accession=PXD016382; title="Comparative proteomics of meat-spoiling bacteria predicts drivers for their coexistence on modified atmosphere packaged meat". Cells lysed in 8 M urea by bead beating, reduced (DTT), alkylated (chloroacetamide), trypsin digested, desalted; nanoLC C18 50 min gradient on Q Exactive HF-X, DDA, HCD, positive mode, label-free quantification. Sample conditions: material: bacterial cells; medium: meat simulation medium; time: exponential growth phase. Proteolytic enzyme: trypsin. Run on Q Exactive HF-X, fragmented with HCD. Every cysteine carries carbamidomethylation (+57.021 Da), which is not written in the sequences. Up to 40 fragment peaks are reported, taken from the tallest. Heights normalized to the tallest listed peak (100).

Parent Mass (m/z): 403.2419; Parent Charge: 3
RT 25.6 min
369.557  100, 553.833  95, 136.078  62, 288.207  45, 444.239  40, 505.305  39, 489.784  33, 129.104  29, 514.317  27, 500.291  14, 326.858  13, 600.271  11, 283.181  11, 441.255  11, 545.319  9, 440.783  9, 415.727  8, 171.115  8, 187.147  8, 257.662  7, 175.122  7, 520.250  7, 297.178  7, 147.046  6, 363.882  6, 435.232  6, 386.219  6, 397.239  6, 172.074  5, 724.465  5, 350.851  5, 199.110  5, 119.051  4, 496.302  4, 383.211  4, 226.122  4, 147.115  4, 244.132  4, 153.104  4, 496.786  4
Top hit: TPERPLPNRK, 99%
PTMs: none
Elemental formula: C52H90N18O15
Calculated mass: 1206.6833 Da
Matched intensity: 51%
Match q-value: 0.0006
Protein: DEAD-box ATP-dependent RNA helicase CshA (cshA, A0AAW8RAM1)
Protein positions: 438-447
Protein's organism: Carnobacterium divergens
Precursor neutral mass: 1206.704 Da
Cleavage: one end was not made by the enzyme
Order taken from the database: R4-L6, P7-R9
Peak annotations:
* 129.10 = y1-H2O
* 147.12 = y1
* 171.12 = a2
* 199.11 = b2
* 257.66 = y4²⁺
* 369.56 = y9³⁺
* 383.21 = internal-PER
* 397.24 = p-H2O³⁺
* 440.78 = y7²⁺
* 496.30 = y8-H2O²⁺
* 505.31 = y8²⁺
* 514.32 = y4
* 545.32 = y9-NH3²⁺
* 553.83 = y9²⁺